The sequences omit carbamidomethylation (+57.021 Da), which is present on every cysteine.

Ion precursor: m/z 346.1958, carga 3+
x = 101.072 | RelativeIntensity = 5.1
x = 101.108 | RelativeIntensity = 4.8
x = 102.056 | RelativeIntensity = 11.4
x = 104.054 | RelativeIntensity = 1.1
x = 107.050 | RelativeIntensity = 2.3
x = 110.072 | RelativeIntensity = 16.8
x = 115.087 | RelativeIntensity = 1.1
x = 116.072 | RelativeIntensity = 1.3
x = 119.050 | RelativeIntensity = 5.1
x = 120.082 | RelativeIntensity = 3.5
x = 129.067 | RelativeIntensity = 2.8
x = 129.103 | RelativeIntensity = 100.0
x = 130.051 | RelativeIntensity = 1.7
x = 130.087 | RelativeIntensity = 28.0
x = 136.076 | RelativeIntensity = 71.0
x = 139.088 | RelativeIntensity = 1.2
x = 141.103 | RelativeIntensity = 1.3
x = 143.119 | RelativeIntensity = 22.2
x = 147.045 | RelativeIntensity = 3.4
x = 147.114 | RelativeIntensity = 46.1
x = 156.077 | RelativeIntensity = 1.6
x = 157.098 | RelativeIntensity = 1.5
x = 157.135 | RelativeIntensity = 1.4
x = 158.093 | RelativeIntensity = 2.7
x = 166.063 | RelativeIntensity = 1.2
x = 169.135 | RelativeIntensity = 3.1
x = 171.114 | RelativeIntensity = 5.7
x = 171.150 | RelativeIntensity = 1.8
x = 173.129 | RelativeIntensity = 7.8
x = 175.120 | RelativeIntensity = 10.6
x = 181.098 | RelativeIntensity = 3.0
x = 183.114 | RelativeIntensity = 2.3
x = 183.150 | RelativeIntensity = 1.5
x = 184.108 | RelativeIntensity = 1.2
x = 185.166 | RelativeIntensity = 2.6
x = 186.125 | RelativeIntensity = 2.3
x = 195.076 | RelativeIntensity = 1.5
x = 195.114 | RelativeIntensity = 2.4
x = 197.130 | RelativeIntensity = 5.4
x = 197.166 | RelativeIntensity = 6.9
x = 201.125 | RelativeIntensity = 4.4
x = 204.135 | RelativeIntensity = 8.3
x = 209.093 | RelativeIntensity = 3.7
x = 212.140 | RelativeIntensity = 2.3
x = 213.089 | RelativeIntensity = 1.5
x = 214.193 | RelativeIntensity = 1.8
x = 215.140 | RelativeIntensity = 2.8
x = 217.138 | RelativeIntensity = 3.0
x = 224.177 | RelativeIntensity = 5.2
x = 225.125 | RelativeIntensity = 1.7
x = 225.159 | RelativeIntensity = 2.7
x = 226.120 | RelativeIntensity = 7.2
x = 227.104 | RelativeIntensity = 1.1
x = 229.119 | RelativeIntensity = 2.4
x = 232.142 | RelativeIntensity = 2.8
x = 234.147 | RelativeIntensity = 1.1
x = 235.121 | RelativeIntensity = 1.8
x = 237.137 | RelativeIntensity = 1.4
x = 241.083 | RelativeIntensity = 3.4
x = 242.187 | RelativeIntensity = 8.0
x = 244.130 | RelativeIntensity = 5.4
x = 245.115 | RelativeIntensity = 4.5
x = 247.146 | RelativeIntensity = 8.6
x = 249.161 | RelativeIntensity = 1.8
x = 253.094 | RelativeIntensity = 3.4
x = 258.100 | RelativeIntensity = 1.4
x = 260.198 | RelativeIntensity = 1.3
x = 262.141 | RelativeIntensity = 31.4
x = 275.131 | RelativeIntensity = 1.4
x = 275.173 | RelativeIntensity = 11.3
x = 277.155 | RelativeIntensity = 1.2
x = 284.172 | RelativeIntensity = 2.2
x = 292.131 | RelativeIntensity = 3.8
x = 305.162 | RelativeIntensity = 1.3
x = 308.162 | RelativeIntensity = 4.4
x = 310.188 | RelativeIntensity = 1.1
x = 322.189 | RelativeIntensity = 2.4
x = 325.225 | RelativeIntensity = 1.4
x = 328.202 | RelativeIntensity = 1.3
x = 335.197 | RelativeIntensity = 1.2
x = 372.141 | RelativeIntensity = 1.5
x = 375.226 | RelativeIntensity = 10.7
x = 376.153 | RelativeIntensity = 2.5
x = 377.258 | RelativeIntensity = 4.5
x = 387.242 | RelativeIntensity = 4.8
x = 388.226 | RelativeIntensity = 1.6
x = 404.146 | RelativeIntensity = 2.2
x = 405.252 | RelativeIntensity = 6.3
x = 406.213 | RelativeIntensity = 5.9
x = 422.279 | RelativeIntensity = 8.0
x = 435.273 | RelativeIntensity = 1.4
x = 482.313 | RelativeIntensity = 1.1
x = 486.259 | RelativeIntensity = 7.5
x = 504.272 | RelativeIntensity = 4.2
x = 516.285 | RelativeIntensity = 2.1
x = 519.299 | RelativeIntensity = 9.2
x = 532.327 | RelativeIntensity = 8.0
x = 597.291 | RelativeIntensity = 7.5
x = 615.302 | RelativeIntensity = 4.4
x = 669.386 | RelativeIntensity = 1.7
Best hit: KIYQELDK (prob. 0.99)
Modified residues: none
Theoretical neutral mass: 1035.5601 Da
Precursor error: +5.3 ppm
Matched intensity: 57%
Bond coverage: 6 of 7
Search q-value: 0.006
Species: Candida albicans
Marked peaks: immonium Q (101.072), a(1) (101.108), immonium E (102.056), y(1)-H2O (129.103), y(1)-NH3 (130.087), immonium Y (136.076), y(1) (147.114), a(2) (214.193), b(2)-H2O (224.177), b(2)-NH3 (225.159), b(2) (242.187), y(2)-H2O (244.130), y(2)-NH3 (245.115), y(2) (262.141), y(3) (375.226), a(3) (377.258), b(3)-H2O (387.242), b(6)²⁺ (388.226), b(3) (405.252), y(4)-H2O (486.259), y(4) (504.272), b(4)-NH3 (516.285), y(5)-NH3 (615.302)

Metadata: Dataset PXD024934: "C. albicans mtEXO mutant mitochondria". Source organism: Candida albicans. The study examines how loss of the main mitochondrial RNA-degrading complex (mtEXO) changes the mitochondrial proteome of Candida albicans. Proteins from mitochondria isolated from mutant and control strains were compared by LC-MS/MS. The sample: material: isolated mitochondria; extract: FASP trypsin digest. Proteolytic enzyme: trypsin. The instrument was LTQ Orbitrap Elite, and the fragmentation method was HCD.